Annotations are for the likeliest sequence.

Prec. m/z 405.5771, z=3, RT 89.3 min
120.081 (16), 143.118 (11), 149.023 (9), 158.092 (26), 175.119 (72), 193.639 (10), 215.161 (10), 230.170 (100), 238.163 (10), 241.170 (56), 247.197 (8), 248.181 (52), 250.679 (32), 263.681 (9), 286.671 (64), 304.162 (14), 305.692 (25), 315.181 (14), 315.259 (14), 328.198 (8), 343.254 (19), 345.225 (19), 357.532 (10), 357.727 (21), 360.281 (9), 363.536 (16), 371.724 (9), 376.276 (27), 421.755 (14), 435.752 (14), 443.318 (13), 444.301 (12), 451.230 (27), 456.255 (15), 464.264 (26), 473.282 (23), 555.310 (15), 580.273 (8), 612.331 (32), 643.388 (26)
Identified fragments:
- 175.119: y1 +R
- 345.225: y3 +GL
- 473.282: y4 +Q
- 643.388: y6 +GI
- 193.639: b1^2 +(tmt)-R
- 286.671: b3^2 +AN(deam)
- 315.181: b4^2 +G
- 371.724: b5^2 +I
- 435.752: b6^2 +Q
- 464.264: b7^2 +G
- 158.092: y1-17
- 328.198: y3-17
- 456.255: y4-17
- 555.310: b3-17
- 612.331: b4-17
- 230.170: whole tag
Rank 1: (tmt)-RAN(deam)GIQGLR (95%)
PTMs: a TMT 6/10/11-plex tag on the N-terminus and deamidation on N3 | Formula: C48[13C]4H92N17[15N]O15 | Calculated mass: 1213.7094 Da | Precursor error: +0.1 ppm | Matched intensity: 52% | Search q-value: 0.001 | Source protein: Insulin-degrading enzyme (IDE, P14735) | Residues: 839-847 | Organism: Homo sapiens | Observed mass: 1213.709 Da

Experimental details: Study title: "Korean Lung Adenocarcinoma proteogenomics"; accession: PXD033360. The sample was obtained from Homo sapiens. Recorded for this sample: material: lung tissue; clinical group: never-smoker lung adenocarcinoma without EGFR or ALK alteration; extract: tryptic peptides, high-pH reversed-phase fraction, global proteome; fraction: 9. Protein digestion was performed with trypsin. Instrument: Q Exactive, HCD.